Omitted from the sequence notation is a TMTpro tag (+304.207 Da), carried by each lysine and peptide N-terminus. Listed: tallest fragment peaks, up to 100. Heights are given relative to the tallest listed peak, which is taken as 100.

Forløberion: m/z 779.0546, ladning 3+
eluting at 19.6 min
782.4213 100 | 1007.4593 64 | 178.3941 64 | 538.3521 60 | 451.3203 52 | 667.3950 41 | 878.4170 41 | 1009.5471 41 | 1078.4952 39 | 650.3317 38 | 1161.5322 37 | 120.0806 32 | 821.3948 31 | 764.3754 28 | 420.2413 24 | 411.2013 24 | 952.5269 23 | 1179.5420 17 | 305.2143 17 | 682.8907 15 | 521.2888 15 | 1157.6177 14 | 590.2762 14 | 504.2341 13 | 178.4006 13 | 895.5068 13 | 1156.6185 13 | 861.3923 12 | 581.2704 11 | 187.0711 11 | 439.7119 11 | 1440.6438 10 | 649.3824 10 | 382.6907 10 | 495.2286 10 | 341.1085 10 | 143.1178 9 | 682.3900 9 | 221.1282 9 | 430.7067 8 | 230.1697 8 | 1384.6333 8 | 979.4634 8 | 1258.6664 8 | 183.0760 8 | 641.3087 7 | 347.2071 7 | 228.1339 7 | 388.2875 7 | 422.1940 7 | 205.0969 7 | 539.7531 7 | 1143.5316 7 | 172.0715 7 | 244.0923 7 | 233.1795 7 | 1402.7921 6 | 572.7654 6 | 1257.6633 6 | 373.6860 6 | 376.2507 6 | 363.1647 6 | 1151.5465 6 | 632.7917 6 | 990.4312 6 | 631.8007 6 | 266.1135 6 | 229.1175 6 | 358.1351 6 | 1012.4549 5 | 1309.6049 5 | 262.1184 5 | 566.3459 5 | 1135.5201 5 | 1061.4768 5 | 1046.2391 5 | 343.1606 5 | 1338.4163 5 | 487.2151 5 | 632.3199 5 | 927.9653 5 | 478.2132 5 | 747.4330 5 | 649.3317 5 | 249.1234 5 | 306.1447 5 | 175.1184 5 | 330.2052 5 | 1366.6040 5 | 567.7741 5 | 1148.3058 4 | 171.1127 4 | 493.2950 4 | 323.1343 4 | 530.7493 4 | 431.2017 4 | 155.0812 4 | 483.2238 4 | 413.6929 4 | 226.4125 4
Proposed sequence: DTENGGEATFGGIDESK
Probability correct: 99%
Modified residues: only the fixed ones; Elemental formula: C86[13C]14H157N21[15N]4O38; Monoisotopic mass: 2334.1472 Da; Precursor mass error: -2.3 ppm; Explained intensity: 68%; Backbone bonds with an ion: 16 of 16; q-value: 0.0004; Protein: Saccharopepsin (PEP4, P07267); Protein positions: 238-254; Species: Saccharomyces cerevisiae
Peak labels: y1 451.3203 | y2 538.3521 | y3 667.3950 | y4 782.4213 | y5 895.5068 | y6 952.5269 | y7 1009.5471 | y8 1156.6185 | y9 1257.6633 | b1 420.2413 | b2 521.2888 | b3 650.3317 | b4 764.3754 | b5 821.3948 | b6 878.4170 | b7 1007.4593 | b8 1078.4952 | b9 1179.5420 | b12 1440.6438 | y3-H2O 649.3824 | b3-H2O 632.3199 | b6-NH3 861.3923 | b7-NH3 990.4312 | b8-NH3 1061.4768 | b9-H2O 1161.5322 | b11-NH3 1366.6040 | a2 493.2950 | a7 979.4634 | a9 1151.5465 | int. GI-CO 143.1178 | int. GI 171.1127 | int. NG 172.0715 | int. GE 187.0711 | int. FG 205.0969 | int. TF-CO 221.1282 | int. GGI 228.1339 | int. ID 229.1175 | int. EN 244.0923 | int. TF 249.1234 | int. FGG 262.1184 | int. TFG 306.1447 | int. GGID 343.1606 | int. ENGG 358.1351 | int. TFGG 363.1647 | imm F 120.0806 | whole tag 305.2143 | y8 iso1 1157.6177 | y9 iso1 1258.6664

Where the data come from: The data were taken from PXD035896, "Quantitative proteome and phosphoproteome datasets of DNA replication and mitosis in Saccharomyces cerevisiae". The biological source of the sample is Saccharomyces cerevisiae. The study profiles proteome and phosphoproteome changes during S-phase progression and mitotic arrest in budding yeast. Triplicate cultures were synchronized in G1 with alpha factor and released into fresh medium (harvested at 30 and 40 min, early and late S-phase) or into nocodazole (harvested at 90 min, mitotic arrest). Samples were multiplexed with TMT isobaric tags. Recorded for this sample: strain: W303; material: cells; genotype: wild type; medium: YEPD (yeast extract, peptone, glucose); method: TMT isobaric labelling. Proteolytic enzyme: trypsin. The spectra were recorded with HCD fragmentation.